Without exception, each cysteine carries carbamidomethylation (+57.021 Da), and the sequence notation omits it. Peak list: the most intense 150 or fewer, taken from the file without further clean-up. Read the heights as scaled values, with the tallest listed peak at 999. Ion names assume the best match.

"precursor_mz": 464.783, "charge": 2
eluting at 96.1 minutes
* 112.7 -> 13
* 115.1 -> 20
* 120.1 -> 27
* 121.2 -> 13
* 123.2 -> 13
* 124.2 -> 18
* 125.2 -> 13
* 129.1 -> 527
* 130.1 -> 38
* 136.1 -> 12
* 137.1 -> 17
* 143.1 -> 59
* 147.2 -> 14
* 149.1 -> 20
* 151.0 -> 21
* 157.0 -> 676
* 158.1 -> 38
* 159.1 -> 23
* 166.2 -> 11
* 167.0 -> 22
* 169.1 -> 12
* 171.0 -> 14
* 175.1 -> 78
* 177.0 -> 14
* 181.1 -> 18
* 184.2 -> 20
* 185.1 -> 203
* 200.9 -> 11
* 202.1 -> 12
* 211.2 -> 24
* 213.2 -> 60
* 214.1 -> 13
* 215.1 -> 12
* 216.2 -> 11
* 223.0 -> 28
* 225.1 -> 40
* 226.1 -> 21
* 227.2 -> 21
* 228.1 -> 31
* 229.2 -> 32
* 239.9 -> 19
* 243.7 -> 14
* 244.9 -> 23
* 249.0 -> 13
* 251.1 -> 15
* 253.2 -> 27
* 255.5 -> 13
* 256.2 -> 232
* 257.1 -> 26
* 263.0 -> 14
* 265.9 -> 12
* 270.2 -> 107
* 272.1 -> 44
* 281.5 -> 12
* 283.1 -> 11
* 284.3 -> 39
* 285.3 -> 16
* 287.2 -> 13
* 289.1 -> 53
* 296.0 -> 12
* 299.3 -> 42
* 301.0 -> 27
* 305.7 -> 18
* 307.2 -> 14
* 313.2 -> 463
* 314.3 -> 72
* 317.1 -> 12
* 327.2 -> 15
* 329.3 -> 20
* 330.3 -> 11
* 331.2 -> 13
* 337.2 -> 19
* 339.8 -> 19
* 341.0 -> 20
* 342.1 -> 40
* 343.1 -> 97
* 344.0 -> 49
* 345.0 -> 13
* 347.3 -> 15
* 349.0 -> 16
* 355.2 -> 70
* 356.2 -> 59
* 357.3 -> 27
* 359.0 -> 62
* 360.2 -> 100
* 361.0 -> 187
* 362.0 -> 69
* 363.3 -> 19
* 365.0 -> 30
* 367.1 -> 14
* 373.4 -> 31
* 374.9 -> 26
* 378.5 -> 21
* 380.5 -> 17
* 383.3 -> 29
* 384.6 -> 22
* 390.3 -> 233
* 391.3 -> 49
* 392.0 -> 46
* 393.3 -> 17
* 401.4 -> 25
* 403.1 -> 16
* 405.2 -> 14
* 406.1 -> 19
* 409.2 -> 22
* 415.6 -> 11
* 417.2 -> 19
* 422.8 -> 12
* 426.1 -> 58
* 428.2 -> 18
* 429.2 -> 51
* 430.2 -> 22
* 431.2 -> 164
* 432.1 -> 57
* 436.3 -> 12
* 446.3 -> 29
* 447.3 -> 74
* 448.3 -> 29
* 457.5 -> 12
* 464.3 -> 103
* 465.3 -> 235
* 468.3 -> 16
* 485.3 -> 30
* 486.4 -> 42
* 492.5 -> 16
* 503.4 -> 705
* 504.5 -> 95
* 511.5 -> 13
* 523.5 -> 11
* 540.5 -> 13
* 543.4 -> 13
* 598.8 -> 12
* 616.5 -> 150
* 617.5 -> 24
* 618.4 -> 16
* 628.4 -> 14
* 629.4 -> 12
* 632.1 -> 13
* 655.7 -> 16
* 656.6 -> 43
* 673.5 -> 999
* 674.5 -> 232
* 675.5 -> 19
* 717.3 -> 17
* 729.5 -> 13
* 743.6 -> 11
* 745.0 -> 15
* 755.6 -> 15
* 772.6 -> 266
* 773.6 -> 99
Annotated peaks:
  673.5 y7+
  157.0 a2+ or y2-H2O+
  313.2 b4+
  256.2 b3+
  674.5 y7+ iso1
  185.1 b2+
  616.5 y6+
  270.2 y3-H2O+
  175.1 y2+
  228.1 a3+
  617.5 y6+ iso1
Matches:
#1 IAAGRTALGV, 45%
#2 RIARAWR, 25%
More than one peptide fits the precursor and some of the fragments.
Precursor neutral mass: 927.551 Da

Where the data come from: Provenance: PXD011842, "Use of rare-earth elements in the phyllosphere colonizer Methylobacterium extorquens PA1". The sample was obtained from Methylorubrum extorquens PA1. Experimental condition: strain: PA1; material: bacterial cells. The protease here was trypsin. The fragmentation method was HCD, and the measurements were made on Orbitrap Fusion. Fragment tolerance: 0.5 m/z.